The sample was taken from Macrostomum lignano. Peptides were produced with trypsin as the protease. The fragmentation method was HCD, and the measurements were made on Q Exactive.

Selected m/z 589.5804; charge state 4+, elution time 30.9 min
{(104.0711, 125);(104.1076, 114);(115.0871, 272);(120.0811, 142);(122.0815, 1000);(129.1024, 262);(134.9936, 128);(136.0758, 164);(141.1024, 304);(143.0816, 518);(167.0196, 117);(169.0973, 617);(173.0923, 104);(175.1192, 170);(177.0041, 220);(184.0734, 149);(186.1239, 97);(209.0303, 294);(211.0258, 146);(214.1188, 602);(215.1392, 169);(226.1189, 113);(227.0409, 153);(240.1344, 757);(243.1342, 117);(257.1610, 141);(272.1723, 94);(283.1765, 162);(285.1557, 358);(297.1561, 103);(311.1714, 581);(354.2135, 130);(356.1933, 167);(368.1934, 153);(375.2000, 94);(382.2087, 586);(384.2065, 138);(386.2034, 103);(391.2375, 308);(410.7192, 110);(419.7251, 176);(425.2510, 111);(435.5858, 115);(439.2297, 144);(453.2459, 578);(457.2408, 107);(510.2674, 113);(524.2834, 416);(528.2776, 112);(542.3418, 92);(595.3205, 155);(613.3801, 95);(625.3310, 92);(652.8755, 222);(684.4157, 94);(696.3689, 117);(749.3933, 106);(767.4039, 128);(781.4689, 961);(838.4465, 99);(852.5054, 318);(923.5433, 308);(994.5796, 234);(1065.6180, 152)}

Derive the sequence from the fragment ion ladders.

Taking the precursor at m/z 589.5804 with its charge of 4+, we get a neutral mass of 2354.292 Da.

Beginning at water plus a proton (19.018), read the y ions from the C-terminus:
y1 175.1192: +156.1014 = R
y2 272.1723: +97.0531 = P
y ion 542.3418: +270.1695 = residues left unassigned
y ion 613.3801: +71.0383 = A
y ion 684.4157: +71.0356 = A
y ion 781.4689: +97.0532 = P
y ion 852.5054: +71.0365 = A
y ion 923.5433: +71.0379 = A
y ion 994.5796: +71.0363 = A
y ion 1065.6180: +71.0384 = A
Subtracting the last y ion from MH+: 1289.68 = residues left unassigned

b ladder from the N-terminus, baseline proton = 1.007:
b2 143.0816: +142.0743 = maybe A + A
b3 214.1188: +71.0372 = A
b4 285.1557: +71.0369 = A
b5 386.2034: +101.0477 = T
b6 457.2408: +71.0374 = A
b7 528.2776: +71.0368 = A
b8 625.3310: +97.0534 = P
b9 696.3689: +71.0379 = A
b10 767.4039: +71.0350 = A
b11 838.4465: +71.0426 = A

Between the cleavages of b 838.4465 and y 1065.6180, by the precursor mass: 452.24 = residues left unassigned

Reading, N- to C-terminus: (142.0743 Da)AATAAPAAA(452.24 Da)AAAAPAA(270.1695 Da)PR (unresolved stretches are given as masses).

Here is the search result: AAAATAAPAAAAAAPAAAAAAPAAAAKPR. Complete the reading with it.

Gap 142.0743 -> AA (142.074)
Gap 452.24 -> AAAPAA (452.238)
Gap 270.1695 -> AAK (270.169)
The peptide's calculated mass is 2354.282 Da.

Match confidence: high
Fragment annotation: 175.1192 is y1 +R; 272.1723 is y2 +P; 542.3418 is y5 +AAK; 613.3801 is y6 +A; 684.4157 is y7 +A; 781.4689 is y8 +P; 391.2375 is y8++; 852.5054 is y9 +A; 923.5433 is y10 +A; 994.5796 is y11 +A; 1065.6180 is y12 +A; 652.8755 is y15++ +PAA; 435.5858 is y15+++; 143.0816 is b2 +AA; 214.1188 is b3 +A; 285.1557 is b4 +A; 386.2034 is b5 +T; 457.2408 is b6 +A; 528.2776 is b7 +A; 625.3310 is b8 +P; 696.3689 is b9 +A; 767.4039 is b10 +A; 838.4465 is b11 +A; 368.1934 is b5-H2O; 439.2297 is b6-H2O; 510.2674 is b7-H2O; 749.3933 is b10-H2O; 115.0871 is a2; 186.1239 is a3; 257.1610 is a4; 141.1024 is internal-AP-CO; 169.0973 is internal-AP; 173.0923 is internal-AT; 240.1344 is internal-AAP; 311.1714 is internal-AAPA; 382.2087 is internal-PAAAA; 453.2459 is internal-PAAAAA